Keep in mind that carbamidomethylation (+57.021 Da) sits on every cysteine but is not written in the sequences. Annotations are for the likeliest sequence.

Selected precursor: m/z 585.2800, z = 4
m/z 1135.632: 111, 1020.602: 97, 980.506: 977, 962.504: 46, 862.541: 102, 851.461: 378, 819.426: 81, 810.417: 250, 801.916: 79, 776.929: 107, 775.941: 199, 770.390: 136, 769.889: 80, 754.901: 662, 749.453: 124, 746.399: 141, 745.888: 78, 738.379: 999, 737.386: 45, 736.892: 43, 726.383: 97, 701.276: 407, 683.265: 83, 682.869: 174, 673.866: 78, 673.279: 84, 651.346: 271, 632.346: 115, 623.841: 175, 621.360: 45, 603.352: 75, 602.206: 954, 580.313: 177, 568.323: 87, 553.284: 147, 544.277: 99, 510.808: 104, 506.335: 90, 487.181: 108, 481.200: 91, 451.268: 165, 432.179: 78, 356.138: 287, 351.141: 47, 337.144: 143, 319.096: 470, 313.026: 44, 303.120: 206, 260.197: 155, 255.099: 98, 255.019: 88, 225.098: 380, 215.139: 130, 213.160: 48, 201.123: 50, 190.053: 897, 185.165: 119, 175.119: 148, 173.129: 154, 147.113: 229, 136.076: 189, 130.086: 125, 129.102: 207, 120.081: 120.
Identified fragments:
147.113 y1 +K
260.197 y2 +L
506.335 y4 +FV
621.360 y5 +D
749.453 y6 +K
862.541 y7 +I
1020.602 y9 +SA
510.808 y9²⁺
1135.632 y10 +D
568.323 y10²⁺
632.346 y11²⁺ +Q
682.869 y12²⁺ +T
726.383 y13²⁺ +S
754.901 y14²⁺ +G
819.426 y15²⁺ +Q[Deamidated]
225.098 b2 +SH
356.138 b3 +M
487.181 b4 +M
602.206 b5 +D
701.276 b6 +V
351.141 b6²⁺
129.102 y1-H2O
130.086 y1-NH3
603.352 y5-H2O
623.841 y11-NH3²⁺
673.866 y12-H2O²⁺
745.888 y14-H2O²⁺
810.417 y15-H2O²⁺
683.265 b6-H2O
673.279 a6
185.165 int VL-CO
213.160 int VL
120.081 Imm-F
Peptide candidates:
- SHMMDVQ[Deamidated]GSTQDSAIKDFVLK [0.90]
- SHMMDVQGSTQDSAIKDFVLK with an M+1 precursor [0.10]
Modifications: deamidation on Q7
Calculated mass: 2337.0981 Da
Precursor error: -3.1 ppm
Matched intensity: 46%
Bond coverage: 17 of 20
Protein match: Protein disulfide-isomerase A4 (PDIA4, P13667)
Order not fixed by the main ion series: S1-H2, S13-A14, F18-V19

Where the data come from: Sampled organism(s): Homo sapiens. The digest was prepared with trypsin. MS2 fragmentation method: HCD.